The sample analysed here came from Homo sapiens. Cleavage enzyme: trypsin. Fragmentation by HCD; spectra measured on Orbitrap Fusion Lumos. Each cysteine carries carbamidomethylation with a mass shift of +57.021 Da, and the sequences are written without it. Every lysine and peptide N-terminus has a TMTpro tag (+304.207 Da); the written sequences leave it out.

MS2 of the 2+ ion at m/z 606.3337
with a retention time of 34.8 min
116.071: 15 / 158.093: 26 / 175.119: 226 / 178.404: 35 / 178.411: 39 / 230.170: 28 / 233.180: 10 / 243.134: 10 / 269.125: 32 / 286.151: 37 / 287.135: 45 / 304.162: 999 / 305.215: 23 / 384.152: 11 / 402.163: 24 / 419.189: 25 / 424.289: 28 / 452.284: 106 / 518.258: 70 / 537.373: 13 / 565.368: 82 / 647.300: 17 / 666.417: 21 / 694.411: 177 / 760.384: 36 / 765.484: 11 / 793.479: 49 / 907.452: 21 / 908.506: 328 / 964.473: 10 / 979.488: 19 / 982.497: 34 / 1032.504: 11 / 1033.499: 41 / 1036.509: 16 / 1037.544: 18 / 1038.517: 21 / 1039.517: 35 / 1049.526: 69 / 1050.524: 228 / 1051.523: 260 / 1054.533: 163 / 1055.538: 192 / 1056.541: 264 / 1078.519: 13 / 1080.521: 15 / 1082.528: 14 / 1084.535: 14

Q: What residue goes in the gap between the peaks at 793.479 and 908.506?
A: The two peaks differ by 115.027; this matches aspartate (D), residue mass 115.027.

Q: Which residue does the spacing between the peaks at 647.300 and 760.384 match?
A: The gap equals 113.084 and corresponds to leucine or isoleucine (L/I), which has a residue mass of 113.084.

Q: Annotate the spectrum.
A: {"y1": 175.119, "y2": 304.162, "y3": 419.189, "y4": 518.258, "y5": 647.300, "y6": 760.384, "b1": 452.284, "b2": 565.368, "b3": 694.411, "b4": 793.479, "b5": 908.506, "b6": 1037.544, "y1-NH3": 158.093, "y2-H2O": 286.151, "y2-NH3": 287.135, "y3-NH3": 402.163, "a1": 424.289, "a2": 537.373, "a3": 666.417, "a4": 765.484, "int(LE)": 243.134, "intact tag": 305.215}

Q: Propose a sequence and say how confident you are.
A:
1. FLEVDER - secure, 99%

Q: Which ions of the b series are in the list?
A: b1, b2, b3, b4, b5 and b6.

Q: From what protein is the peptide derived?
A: Geranylgeranyl transferase type-2 subunit alpha (RABGGTA, Q92696), residues 135 to 141.